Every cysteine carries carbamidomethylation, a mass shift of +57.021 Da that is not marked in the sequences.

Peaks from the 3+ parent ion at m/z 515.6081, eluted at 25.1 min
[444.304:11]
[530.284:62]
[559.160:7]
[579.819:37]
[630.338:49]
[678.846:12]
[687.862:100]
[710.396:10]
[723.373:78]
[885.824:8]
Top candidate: VADTVSGTSPADRLR
Estimated probability: 90%
Alternative assignments: n/a
Modifications: none | Molecular formula: C63H109N21O24 | Calculated mass: 1543.7954 Da | Precursor error: +4.5 ppm | Cleavages seen: 6 of 14 | Neutral mass: 1543.802 Da | Residues the ladder does not order: S6-D12, R13-R15
Peak labels:
[444.304:11] = y3+
[530.284:62] = y10++
[559.160:7] = none
[579.819:37] = y11++
[630.338:49] = y12++
[678.846:12] = y13-H2O++
[687.862:100] = y13++
[710.396:10] = y6-NH3+
[723.373:78] = y14++
[885.824:8] = none

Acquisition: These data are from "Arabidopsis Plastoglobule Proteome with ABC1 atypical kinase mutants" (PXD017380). The sample was sourced from Arabidopsis thaliana. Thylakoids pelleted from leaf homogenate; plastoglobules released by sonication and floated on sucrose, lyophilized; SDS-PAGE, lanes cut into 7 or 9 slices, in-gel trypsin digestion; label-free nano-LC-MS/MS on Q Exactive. The sample: strain: Col-0; time: 2.5 weeks growth; medium: soil, 16 hour photoperiod. Digestion: trypsin. Which instrument? Q Exactive.